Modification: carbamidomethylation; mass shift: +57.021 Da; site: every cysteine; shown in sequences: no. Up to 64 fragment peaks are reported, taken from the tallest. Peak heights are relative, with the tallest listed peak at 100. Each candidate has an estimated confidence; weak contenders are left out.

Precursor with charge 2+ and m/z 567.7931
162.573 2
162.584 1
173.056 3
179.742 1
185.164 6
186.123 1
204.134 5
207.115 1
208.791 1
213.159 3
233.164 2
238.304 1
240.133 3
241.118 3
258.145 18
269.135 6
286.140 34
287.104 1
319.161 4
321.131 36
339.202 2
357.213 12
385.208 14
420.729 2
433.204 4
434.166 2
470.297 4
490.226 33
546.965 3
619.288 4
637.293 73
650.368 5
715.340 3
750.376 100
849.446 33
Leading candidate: N(deam)GLVLFGNDGK (high)
PTMs: deamidation on N1; Chemical formula: C50H79N13O17; Calculated mass: 1133.5717 Da; Intensity explained: 82%; Backbone bonds with an ion: 8 of 10; From protein: 10-formyltetrahydrofolate dehydrogenase (aldh1l1, A0A6P6KF44); Residues: 276-286; Order taken from the database: N1-G2, G10-K11
Peak identities:
ion	m/z
b2	173.056
internal LV-CO	185.164
y2-H2O	186.123
y2	204.134
internal LV	213.159
a3	258.145
b3	286.140
y3	319.161
a4	357.213
b4	385.208
y4	433.204
internal FGND	434.166
y5	490.226
y6-H2O	619.288
y6	637.293
y7	750.376
y8	849.446

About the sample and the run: The sample was prepared from Carassius carassius. The study asks how protein phosphorylation in the brain and liver of the anoxia-tolerant crucian carp changes during anoxia and reoxygenation. Fish were kept 5 days in normoxia, 5 days in anoxia, or 5 days in anoxia followed by 1 day of reoxygenation, and phosphopeptides were quantified label-free. This deposit holds only brain runs. Conditions of this sample: material: brain; extract: phosphopeptides (TiO2 enrichment). The proteins were cleaved with trypsin. The instrument in this experiment was Q Exactive.